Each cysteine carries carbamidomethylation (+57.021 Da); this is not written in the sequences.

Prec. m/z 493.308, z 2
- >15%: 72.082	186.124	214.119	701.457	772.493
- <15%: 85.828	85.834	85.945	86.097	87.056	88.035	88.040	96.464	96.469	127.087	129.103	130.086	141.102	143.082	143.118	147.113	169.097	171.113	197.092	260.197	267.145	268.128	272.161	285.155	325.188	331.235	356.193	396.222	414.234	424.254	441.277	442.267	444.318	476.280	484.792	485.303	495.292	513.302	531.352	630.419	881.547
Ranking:
1) NVAAVSLAIK: 99%
Calculated monoisotopic mass: 984.5968 Da | Bonds covered: 8 of 9 | Residues the ladder does not order: N1-V2
Assigned peaks: a2 186.124 | y8 772.493 | b2 214.119 | imm. V 72.082 | y7 701.457 | y6 630.419 | b3 285.155 | y5 531.352 | imm. L/I 86.097 | y3 331.235 | y1 147.113 | a1 87.056 | y2 260.197 | b2-NH3 197.092 | int. VA 171.113 | y1-H2O 129.103 | b4 356.193 | precursor-NH3^2 484.792 | y4 444.318 | b3-NH3 268.128 | b3-H2O 267.145 | int. VA-CO 143.118 | int. SLA 272.161 | int. AA 143.082 | y1-NH3 130.086

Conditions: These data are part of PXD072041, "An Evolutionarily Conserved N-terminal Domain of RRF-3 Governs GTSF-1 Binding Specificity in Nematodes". Species in the dataset: Caenorhabditis briggsae and Pristionchus pacificus. Conditions of this sample: material: whole animals (gravid adults); genotype: wild type; treatment: IgG control (rabbit IgG); time: adult; extract: immunoprecipitation. Protein digestion was performed with trypsin. The peptide ions were fragmented by HCD; the mass spectrometer was Q Exactive Plus.